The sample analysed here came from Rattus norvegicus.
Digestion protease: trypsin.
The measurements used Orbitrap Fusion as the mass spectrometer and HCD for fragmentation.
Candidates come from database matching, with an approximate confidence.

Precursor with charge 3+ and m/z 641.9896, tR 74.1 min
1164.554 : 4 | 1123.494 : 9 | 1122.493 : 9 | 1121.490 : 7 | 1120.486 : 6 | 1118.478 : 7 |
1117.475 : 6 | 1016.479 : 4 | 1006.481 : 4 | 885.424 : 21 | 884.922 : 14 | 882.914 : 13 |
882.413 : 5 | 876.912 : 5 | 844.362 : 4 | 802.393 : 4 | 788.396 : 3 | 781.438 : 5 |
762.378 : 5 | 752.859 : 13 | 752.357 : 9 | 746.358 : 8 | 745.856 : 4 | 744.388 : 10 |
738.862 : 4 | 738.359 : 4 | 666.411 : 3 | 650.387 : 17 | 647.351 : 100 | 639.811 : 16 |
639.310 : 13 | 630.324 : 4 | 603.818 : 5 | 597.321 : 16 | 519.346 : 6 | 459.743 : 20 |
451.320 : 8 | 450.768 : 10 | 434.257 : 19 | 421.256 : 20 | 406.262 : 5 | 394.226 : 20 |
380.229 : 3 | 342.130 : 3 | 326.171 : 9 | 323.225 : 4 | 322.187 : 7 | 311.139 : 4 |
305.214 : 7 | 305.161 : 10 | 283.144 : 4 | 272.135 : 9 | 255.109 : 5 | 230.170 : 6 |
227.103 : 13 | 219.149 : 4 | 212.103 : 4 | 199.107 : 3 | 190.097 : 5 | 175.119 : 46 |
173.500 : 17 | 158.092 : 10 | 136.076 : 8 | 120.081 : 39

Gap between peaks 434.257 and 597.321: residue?
Observed 163.064, residue mass 163.063, matched to tyrosine (Y).

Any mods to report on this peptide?
Reportable modification: yes; a TMTpro tag on the N-terminus.

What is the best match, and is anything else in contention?
(+304.21)-EYFFDRDPEVFR
Reliability: high, 99%

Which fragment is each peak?
120.081 is imm(F), 136.076 is imm(Y), 158.092 is y1-NH3, 175.119 is y1, 199.107 is internal PE-CO, 227.103 is internal PE, 272.135 is internal DR, 283.144 is internal YF-CO, 305.161 is y2-NH3, 305.214 is cleaved tag, 311.139 is internal YF, 322.187 is y2, 326.171 is internal PEV, 342.130 is internal DPE, 406.262 is a1, 421.256 is y3, 434.257 is b1, 459.743 is y7^2, 597.321 is b2, 630.324 is y5-NH3, 639.310 is b7^2, 639.811 is b7^2 13C, 647.351 is y5, 744.388 is b3, 745.856 is y11^2, 746.358 is y11^2 13C, 752.357 is b9^2, 752.859 is b9^2 13C, 762.378 is y6, 1006.481 is b5, 1016.479 is y8-NH3